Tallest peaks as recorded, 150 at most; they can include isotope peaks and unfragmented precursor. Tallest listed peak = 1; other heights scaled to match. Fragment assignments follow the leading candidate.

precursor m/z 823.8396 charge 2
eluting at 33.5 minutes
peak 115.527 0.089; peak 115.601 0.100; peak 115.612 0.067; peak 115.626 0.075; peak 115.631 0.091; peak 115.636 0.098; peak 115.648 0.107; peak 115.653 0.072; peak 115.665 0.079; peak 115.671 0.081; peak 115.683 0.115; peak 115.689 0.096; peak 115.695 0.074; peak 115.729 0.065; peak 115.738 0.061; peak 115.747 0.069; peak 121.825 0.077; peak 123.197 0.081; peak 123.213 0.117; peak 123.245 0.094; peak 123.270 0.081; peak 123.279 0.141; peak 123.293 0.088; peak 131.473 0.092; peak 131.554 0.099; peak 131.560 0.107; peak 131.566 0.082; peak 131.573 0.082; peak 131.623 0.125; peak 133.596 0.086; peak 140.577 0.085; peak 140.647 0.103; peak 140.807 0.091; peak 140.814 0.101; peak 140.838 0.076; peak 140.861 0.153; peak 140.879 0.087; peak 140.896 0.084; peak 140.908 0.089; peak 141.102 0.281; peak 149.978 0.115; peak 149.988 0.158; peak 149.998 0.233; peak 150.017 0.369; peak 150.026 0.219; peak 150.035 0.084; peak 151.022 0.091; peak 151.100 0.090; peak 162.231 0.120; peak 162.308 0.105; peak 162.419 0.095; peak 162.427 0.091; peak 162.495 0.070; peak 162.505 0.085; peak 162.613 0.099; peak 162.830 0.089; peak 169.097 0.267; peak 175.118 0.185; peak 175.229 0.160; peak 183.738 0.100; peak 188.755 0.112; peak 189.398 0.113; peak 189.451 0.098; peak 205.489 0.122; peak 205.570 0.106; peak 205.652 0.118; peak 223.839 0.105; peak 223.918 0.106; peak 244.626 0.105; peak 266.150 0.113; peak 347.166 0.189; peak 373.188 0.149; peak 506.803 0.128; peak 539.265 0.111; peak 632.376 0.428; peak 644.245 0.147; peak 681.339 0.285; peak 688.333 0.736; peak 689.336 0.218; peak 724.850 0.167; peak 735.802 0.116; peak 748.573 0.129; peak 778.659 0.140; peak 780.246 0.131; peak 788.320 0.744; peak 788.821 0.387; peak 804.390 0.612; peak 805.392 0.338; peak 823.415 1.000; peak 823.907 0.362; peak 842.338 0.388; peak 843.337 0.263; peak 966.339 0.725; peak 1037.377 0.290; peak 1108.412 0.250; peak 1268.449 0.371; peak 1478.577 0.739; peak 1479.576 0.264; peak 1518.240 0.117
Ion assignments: 788.320 = y14 2+ | 1478.577 = y13 | 966.339 = y8 | 788.821 = y14 2+ iso1 | 1268.449 = y11 | 1037.377 = y9 | 681.339 = b7 | 141.102 = a2 | 169.097 = b2 | 1479.576 = y13 iso1 | 1108.412 = y10 | 347.166 = y3 | 175.118 = y1 | 266.150 = b3 | 539.265 = b5
ID: APPLC(cam)AAPC(cam)SC(cam)DGDR (99%)
Modifications: carbamidomethylation on C5, carbamidomethylation on C9 and carbamidomethylation on C11 | Monoisotopic mass: 1645.6647 Da | Precursor error: -0.0 ppm | Bonds covered: 9 of 14 | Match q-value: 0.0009 | Protein's organism: Homo sapiens | Neutral mass: 1645.665 Da | Residues the ladder does not order: P8-D12, G13-D14

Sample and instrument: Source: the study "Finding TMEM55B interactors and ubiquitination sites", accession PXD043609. The sample was taken from Homo sapiens. Experimental condition: strain: U2OS; material: cells; genotype: overexpression of TMEM55B-GFP; extract: GFP immunoprecipitation, gel bands. For digestion, trypsin was used. The peptide ions were fragmented by HCD; the mass spectrometer was Orbitrap Fusion Lumos.